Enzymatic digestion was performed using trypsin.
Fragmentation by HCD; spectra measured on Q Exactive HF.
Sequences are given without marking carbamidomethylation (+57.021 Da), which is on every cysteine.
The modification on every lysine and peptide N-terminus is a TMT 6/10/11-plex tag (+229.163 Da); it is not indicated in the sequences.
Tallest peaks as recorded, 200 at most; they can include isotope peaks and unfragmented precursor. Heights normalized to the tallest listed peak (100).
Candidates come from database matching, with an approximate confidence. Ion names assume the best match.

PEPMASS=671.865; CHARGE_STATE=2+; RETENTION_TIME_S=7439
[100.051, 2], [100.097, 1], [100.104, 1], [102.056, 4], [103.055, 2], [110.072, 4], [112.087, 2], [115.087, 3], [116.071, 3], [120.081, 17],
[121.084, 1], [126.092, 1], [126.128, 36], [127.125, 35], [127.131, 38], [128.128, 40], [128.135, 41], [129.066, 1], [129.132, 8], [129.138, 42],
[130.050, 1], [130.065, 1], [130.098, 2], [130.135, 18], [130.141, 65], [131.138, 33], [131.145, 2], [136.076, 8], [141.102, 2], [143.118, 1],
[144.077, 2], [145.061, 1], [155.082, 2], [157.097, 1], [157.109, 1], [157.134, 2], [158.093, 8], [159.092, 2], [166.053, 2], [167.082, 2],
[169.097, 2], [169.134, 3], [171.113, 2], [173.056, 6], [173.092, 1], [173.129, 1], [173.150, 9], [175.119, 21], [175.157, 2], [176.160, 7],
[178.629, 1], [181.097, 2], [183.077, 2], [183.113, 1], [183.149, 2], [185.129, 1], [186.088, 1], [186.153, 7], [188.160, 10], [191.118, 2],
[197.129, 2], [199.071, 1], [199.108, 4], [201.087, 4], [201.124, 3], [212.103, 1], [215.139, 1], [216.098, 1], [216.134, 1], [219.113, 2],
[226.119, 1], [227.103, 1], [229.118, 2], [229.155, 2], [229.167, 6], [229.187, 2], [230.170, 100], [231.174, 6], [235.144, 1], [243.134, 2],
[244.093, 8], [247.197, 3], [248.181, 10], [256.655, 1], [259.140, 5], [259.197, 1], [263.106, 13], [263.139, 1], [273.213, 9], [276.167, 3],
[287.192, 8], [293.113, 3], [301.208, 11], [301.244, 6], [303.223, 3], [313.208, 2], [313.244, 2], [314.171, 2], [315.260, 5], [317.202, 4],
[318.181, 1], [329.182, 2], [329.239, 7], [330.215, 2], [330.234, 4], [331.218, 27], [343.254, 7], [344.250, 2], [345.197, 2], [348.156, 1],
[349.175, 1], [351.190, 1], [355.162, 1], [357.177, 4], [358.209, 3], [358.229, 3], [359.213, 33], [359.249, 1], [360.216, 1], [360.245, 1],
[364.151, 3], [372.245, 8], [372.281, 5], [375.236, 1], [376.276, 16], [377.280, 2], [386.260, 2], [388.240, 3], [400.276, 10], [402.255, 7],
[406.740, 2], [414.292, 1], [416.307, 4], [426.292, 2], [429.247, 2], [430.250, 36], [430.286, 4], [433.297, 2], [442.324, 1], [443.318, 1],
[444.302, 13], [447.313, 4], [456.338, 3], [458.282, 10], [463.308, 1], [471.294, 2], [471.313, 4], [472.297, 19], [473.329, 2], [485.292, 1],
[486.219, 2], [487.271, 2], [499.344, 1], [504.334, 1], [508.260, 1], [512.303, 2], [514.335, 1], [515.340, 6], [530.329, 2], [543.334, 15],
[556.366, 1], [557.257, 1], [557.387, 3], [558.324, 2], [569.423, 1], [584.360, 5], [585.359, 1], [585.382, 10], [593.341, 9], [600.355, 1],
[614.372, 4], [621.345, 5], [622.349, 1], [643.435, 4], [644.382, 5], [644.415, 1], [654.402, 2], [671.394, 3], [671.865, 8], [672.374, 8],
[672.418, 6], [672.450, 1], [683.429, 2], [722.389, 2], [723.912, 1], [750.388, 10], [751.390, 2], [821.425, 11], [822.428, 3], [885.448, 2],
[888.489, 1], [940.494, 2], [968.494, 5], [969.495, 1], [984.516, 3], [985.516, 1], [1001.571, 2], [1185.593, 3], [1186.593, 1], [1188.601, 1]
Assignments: 175.119 [y1], 276.167 [y2], 375.236 [y3], 593.341 [y5], 722.389 [y6], 885.448 [y7], 984.516 [y8], 359.213 [b1], 458.282 [b2], 621.345 [b3], 750.388 [b4], 821.425 [b5], 968.494 [b6], 157.109 [y1-H2O], 158.093 [y1-NH3], 259.140 [y2-NH3], 358.209 [y3-NH3], 331.218 [a1], 430.286 [a2], 940.494 [a6], 671.865 [prec^2+], 318.181 [internal AFV], 348.156 [internal EAF], 364.151 [internal YEA], 102.056 [imm. E], 112.087 [imm. R-NH3], 120.081 [imm. F], 136.076 [imm. Y], 230.170 [whole tag], 126.128 [reporter], 127.125 [reporter], 127.131 [reporter], 128.128 [reporter], 128.135 [reporter], 129.132 [reporter], 129.138 [reporter], 130.135 [reporter], 130.141 [reporter], 131.138 [reporter], 131.145 [reporter], 121.084 [imm. F 13C], 231.174 [whole tag 13C], 360.216 [b1 13C], 622.349 [b3 13C], 751.390 [b4 13C], 822.428 [b5 13C], 969.495 [b6 13C], 985.516 [y8 13C]
Candidate: EVYEAFVTR [near certain]
Modified residues: only the fixed ones; Matched intensity: 57%; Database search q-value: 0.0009; Measured neutral mass: 1341.715 Da; Residues whose order the peaks leave open: none